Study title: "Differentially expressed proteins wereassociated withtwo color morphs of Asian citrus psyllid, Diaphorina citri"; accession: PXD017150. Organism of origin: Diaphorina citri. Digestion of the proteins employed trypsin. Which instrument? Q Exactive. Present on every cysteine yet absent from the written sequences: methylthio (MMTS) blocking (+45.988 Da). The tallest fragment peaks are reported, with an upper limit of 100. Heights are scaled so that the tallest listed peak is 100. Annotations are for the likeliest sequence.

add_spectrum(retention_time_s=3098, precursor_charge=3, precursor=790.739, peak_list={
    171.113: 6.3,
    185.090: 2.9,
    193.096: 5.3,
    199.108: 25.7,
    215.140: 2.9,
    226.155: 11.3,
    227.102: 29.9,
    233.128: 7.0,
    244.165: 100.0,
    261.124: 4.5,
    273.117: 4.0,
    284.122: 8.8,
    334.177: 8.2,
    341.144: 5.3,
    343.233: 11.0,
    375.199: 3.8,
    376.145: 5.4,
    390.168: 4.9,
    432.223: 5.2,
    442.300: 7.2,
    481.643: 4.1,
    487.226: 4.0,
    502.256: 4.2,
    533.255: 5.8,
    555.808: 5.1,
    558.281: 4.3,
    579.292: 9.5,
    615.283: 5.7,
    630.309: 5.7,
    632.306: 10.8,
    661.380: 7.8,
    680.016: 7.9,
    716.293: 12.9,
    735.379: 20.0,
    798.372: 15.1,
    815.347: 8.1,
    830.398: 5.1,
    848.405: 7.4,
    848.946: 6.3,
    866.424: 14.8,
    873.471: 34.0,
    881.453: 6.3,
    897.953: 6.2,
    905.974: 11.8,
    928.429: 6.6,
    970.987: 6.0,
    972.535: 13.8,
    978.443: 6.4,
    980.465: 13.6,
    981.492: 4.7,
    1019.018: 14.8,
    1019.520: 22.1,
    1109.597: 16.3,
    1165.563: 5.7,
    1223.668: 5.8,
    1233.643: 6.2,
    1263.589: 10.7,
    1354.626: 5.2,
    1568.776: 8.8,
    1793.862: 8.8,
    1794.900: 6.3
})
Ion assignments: 244.165 y_2 | 343.233 y_3 | 442.300 y_4 | 873.471 y_9 | 972.535 y_10 | 1109.597 y_11 | 661.380 y_13++ | 848.946 y_16++ | 905.974 y_18++ | 1019.018 y_20++ | 171.113 b_2 | 334.177 b_3 | 226.155 y_2-H2O | 284.122 int PEG | 341.144 int PEGG | 390.168 int YPE | 1019.520 y_20++ isotope
Suggested sequence: LGYPEGGPYDVIHVGASSEVVPK
P(correct): 99%
PTMs: none | Chemical formula: C108H164N26O34 | Calculated mass: 2369.1903 Da | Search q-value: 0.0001 | Taxon: Diaphorina citri | Precursor neutral mass: 2369.195 Da | Order not shown by the fragments: L1-G2, P4-E5, P8-D10, V11-I12, G15-E19, P22-K23